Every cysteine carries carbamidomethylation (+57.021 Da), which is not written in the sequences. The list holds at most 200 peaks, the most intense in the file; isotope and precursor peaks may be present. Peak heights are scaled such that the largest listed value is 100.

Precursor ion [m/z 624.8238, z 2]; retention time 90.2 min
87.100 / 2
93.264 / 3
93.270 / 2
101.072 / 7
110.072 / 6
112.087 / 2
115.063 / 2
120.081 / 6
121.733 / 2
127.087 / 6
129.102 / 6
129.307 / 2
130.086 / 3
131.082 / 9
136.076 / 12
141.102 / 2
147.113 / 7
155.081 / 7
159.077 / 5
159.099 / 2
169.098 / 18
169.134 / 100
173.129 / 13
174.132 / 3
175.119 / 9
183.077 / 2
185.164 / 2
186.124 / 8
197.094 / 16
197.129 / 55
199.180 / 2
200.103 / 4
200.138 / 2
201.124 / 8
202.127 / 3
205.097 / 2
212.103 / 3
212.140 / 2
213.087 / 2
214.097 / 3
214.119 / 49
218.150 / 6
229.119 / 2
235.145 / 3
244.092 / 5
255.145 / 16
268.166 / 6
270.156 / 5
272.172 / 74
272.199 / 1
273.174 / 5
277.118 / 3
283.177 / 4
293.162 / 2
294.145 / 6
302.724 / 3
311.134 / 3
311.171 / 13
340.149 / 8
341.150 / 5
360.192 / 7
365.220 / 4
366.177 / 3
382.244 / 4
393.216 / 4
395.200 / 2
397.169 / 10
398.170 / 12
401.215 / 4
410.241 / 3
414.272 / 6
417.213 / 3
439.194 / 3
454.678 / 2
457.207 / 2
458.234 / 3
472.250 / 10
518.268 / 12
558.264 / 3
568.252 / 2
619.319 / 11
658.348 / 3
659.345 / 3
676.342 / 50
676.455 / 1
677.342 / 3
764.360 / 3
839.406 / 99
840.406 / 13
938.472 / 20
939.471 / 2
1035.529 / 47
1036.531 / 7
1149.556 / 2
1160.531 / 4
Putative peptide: VNPVYGFAEPR
P(correct): 99%
Modifications: none | Elemental formula: C58H85N15O16 | Monoisotopic mass: 1247.6299 Da | Error: +2.5 ppm | Explained intensity: 73% | Cleavages seen: 10 of 10 | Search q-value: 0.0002 | Source protein: Major sperm protein (CELE_F53B6.4, Q9XVN1) | Position in protein: 279-289 | Taxon: Caenorhabditis elegans | Order not shown by the fragments: none
Fragment matches: y1 (175.119), y2 (272.172), y3 (401.215), y4 (472.250), y5 (619.319), y6 (676.342), y7 (839.406), y8 (938.472), y9 (1035.529), y9²⁺ (518.268), y10 (1149.556), b2 (214.119), b3 (311.171), b4 (410.241), y2-NH3 (255.145), b2-NH3 (197.094), b3-H2O (293.162), b3-NH3 (294.145), b4-NH3 (393.216), a2 (186.124), a3 (283.177), a4 (382.244), int. PV-CO (169.134), int. PV (197.129), int. GF (205.097), int. NP (212.103), int. PVY (360.192), int. PVYG (417.213), int. YGFA (439.194), immonium R-NH3 (112.087), immonium F (120.081), immonium Y (136.076), y2 M+1 (273.174), y6 M+1 (677.342), y7 M+1 (840.406), y8 M+1 (939.471), y9 M+1 (1036.531)

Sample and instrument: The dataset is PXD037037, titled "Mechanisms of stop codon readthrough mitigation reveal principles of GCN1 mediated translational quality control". Species listed for the study: Caenorhabditis elegans and Homo sapiens. The digest was prepared with trypsin. Fragmentation was carried out by HCD, with Q Exactive HF as the instrument.